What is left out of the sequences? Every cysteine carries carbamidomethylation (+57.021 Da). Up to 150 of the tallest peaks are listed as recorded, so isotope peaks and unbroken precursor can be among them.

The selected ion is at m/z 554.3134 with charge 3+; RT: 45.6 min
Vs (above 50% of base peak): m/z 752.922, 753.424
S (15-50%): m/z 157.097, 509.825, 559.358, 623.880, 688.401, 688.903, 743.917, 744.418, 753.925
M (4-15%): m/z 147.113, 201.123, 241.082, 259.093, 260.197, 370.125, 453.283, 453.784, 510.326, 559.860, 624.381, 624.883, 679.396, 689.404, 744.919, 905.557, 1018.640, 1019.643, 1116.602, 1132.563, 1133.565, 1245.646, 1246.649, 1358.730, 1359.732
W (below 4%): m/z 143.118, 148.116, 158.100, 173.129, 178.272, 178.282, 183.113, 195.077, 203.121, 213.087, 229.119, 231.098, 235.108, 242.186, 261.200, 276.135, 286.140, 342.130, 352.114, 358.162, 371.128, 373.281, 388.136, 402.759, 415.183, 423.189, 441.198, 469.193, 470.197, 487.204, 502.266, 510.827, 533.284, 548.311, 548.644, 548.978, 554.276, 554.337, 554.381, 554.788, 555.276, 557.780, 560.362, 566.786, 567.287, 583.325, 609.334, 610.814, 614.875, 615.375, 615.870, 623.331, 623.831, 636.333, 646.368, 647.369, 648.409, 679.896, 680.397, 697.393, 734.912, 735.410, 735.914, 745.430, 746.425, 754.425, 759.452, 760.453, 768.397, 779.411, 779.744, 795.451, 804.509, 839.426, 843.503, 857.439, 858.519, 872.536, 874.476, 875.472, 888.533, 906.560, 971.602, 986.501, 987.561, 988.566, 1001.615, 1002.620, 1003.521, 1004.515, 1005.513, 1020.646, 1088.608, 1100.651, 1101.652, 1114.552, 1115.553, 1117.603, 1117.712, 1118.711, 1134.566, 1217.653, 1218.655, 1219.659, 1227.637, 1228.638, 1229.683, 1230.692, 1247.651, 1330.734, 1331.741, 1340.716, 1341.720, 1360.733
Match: GVEEEVLTRFQIIK
Chance of being right: 99%
Molecular formula: C75H125N19O23
Calculated mass: 1659.9196 Da
Precursor error: -0.7 ppm
Share of listed intensity explained: 78%
Bonds covered: 11 of 13
Protein match: Coiled-coil domain-containing protein 138 (CCDC138, Q96M89)
Location: 231-244
Protein's organism: Homo sapiens
Fragment assignments: 147.113: y1, 148.116: y1 M+1, 157.097: b2, 158.100: b2 M+1, 201.123: int VE-28, 229.119: int VE, 231.098: int EE-28, 241.082: int EE-18, 242.186: y2-18, 259.093: int EE, 260.197: y2, 261.200: y2 M+1, 276.135: int FQ, 286.140: b3, 358.162: int VEE, 370.125: int EEE-18, 371.128: int EEE-18 M+1, 373.281: y3, 388.136: int EEE, 402.759: y6(2+), 415.183: b4, 453.283: y7(2+), 453.784: y7(2+) M+1, 487.204: int VEEE, 509.825: y8(2+), 510.326: y8(2+) M+1, 510.827: y8(2+) M+2, 533.284: int TRFQ, 548.311: prec-18(3+), 548.644: prec-18(3+) M+1, 548.978: prec-18(3+) M+2, 559.358: y9(2+), 559.860: y9(2+) M+1, 560.362: y9(2+) M+2, 614.875: y10-18(2+), 615.375: y10-18(2+) M+1, 623.880: y10(2+), 624.381: y10(2+) M+1, 624.883: y10(2+) M+2, 648.409: y5, 679.396: y11-18(2+), 679.896: y11-18(2+) M+1, 680.397: y11-18(2+) M+2, 688.401: y11(2+), 688.903: y11(2+) M+1, 689.404: y11(2+) M+2, 743.917: y12-18(2+), 744.418: y12-18(2+) M+1, 744.919: y12-18(2+) M+2, 752.922: y12(2+), 753.424: y12(2+) M+1, 753.925: y12(2+) M+2, 754.425: y12(2+) M+3, 804.509: y6, 888.533: y7-17, 905.557: y7, 906.560: y7 M+1, 1001.615: y8-17, 1002.620: y8-17 M+1, 1018.640: y8, 1019.643: y8 M+1, 1020.646: y8 M+2, 1117.712: y9, 1118.711: y9 M+1

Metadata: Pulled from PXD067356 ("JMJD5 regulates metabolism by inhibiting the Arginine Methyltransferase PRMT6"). Species listed for the study: Homo sapiens and Mus musculus. Recorded for this sample: genotype: JMJD5 catalytically dead mutant. The protease here was trypsin. The measurements used Orbitrap Fusion Lumos as the mass spectrometer and HCD for fragmentation.